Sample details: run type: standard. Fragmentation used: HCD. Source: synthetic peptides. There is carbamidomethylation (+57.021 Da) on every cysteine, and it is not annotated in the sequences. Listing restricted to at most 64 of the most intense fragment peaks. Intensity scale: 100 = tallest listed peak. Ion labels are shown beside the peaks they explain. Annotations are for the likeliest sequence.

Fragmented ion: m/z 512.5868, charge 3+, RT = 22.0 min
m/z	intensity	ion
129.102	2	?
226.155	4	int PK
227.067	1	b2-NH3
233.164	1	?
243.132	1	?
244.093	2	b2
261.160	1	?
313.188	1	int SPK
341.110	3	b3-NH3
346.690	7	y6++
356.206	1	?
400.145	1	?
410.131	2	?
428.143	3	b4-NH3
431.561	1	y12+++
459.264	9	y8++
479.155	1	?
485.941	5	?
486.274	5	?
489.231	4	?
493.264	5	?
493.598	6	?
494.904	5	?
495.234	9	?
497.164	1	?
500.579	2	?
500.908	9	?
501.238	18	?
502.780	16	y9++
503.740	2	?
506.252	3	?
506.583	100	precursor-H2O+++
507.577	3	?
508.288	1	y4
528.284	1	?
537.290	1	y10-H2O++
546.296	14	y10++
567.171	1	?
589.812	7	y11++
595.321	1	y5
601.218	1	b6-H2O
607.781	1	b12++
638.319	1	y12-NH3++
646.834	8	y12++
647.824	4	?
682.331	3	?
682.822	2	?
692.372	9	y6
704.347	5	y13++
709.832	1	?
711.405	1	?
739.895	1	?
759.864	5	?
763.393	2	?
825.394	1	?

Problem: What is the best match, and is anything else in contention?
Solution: QDNSSSPKPSSVFR [0.99]